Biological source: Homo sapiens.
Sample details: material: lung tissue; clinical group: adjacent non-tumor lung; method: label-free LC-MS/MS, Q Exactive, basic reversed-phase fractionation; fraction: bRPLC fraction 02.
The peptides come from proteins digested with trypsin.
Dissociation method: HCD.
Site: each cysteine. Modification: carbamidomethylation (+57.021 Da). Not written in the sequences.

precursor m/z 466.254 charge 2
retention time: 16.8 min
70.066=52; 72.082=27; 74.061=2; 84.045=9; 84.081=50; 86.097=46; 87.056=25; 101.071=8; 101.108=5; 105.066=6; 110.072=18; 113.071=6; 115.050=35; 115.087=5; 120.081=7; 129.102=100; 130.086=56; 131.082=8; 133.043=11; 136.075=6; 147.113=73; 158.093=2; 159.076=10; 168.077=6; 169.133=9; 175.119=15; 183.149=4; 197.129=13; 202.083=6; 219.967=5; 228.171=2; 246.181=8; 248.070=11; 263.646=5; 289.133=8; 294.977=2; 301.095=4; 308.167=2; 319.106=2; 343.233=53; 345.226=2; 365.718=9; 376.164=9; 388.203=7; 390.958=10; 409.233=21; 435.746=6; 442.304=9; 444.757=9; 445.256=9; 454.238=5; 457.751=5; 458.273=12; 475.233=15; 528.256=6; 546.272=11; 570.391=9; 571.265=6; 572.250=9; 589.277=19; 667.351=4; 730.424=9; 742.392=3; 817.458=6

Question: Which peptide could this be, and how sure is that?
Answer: [Carbamyl]-ASCKVPVK
How sure: secure

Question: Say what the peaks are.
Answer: 70.07 imm P, 72.08 imm V, 84.08 imm K-NH3, 87.06 a1, 101.11 imm K, 115.05 b1, 129.10 y1-H2O, 130.09 y1-NH3, 133.04 imm C(cam), 147.11 y1, 169.13 internal-VP-CO, 197.13 internal-VP, 202.08 b2, 228.17 y2-H2O, 246.18 y2, 248.07 internal-SC, 289.13 internal-CK, 343.23 y3, 365.72 y6^2, 376.16 internal-SCK, 388.20 internal-CKV, 409.23 y7^2, 442.30 y4, 475.23 internal-SCKV, 570.39 y5, 571.27 b5-H2O, 572.25 b5-NH3, 589.28 b5, 730.42 y6, 817.46 y7